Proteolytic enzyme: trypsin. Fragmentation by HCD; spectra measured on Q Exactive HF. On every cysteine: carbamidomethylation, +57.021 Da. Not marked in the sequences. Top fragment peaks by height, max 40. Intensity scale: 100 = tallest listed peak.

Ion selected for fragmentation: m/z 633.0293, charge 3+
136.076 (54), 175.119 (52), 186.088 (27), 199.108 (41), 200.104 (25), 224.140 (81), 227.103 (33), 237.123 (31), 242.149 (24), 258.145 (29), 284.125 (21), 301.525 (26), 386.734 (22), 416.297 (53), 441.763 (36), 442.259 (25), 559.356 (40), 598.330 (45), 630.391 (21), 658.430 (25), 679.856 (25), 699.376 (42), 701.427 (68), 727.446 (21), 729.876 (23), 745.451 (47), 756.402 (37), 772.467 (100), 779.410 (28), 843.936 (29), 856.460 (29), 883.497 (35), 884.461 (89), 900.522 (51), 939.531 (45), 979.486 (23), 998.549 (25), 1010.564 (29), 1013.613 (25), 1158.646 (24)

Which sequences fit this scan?
ARAEGLTGQLQAAVDKLR (99%)

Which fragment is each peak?
y1 = 175.12, y3 = 416.30, y5 = 630.39, y6 = 701.43, y7 = 772.47, y7 2+ = 386.73, y8 = 900.52, y9 = 1013.61, b6 = 598.33, b7 = 699.38, b8 = 756.40, b9 = 884.46, y8-NH3 = 883.50, y8-H2O 2+ = 441.76, y8-NH3 2+ = 442.26, a9 = 856.46, internal GQ = 186.09, internal QA = 200.10, internal QL = 242.15

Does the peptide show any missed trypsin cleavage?
2, on the C-terminal side of R2 and K16.

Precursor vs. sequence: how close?
Error in ppm: +6.3 (calculated m/z 633.0253).